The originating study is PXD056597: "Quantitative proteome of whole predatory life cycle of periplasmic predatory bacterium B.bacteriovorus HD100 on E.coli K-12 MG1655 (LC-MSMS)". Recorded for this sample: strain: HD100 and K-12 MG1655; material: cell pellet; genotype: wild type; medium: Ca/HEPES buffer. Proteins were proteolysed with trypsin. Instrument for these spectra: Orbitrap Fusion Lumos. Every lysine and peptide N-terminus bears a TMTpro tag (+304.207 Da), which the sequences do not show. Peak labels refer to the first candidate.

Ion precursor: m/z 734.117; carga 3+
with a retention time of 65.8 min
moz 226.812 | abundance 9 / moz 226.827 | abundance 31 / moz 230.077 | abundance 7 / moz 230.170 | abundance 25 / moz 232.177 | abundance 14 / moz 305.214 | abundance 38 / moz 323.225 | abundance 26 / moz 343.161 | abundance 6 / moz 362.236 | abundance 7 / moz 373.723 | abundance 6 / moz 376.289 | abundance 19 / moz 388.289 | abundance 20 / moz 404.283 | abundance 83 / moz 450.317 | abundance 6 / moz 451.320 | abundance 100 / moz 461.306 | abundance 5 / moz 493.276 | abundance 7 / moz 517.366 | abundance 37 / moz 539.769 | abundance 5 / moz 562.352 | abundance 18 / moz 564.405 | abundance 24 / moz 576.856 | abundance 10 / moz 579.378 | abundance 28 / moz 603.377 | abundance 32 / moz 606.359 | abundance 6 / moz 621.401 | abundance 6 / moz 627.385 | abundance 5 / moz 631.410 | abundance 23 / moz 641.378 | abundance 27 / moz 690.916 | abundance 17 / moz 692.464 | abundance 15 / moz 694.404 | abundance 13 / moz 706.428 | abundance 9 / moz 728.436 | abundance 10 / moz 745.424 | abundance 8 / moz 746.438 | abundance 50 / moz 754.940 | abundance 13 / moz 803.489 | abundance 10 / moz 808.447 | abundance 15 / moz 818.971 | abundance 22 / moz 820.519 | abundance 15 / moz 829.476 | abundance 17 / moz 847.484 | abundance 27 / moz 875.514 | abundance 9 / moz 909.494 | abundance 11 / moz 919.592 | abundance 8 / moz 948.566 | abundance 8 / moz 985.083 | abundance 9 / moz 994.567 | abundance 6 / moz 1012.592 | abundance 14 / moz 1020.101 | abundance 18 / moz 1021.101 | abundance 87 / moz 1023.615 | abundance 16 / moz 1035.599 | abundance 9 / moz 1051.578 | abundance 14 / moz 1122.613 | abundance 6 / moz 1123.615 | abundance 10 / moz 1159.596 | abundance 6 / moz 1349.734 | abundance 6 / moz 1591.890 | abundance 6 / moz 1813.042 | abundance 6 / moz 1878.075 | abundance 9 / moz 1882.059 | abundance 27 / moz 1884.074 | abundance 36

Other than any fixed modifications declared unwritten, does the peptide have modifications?
No, none.

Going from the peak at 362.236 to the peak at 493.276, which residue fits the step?
A residue mass of 131.040, that of methionine (M), matches the observed gap of 131.040.

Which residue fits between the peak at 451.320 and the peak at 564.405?
Subtraction gives 113.085, which matches the residue mass of leucine or isoleucine (L/I) (113.084).

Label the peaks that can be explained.
y1 +K at 451.320, y2 +L at 564.405, y3 +Q at 692.464, y4 +Q at 820.519, y5 +V at 919.592, b1 +G at 362.236, b2 +M at 493.276, b3 +L at 606.359, b5^2+ +NK at 576.856, b6^2+ +E at 641.378, b7^2+ +V at 690.916, b8^2+ +Q at 754.940, b9^2+ +Q at 818.971, b10^2+ +L at 875.514, y4-NH3 at 803.489, p-NH3^3+ at 728.436, whole tag at 305.214

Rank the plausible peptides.
GMLNKEVQQLK (very strong)

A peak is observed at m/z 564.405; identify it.
mz=564.405; ion=y2; description=the last 2 residues (LK), charge 1+

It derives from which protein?
Flagellin (fliC5, Q6H8R3), residues 110 to 120; it is shared, with other genes numbering 1.

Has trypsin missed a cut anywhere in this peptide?
After K5; 1 in total.

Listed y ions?
y1, y2, y3, y4 and y5.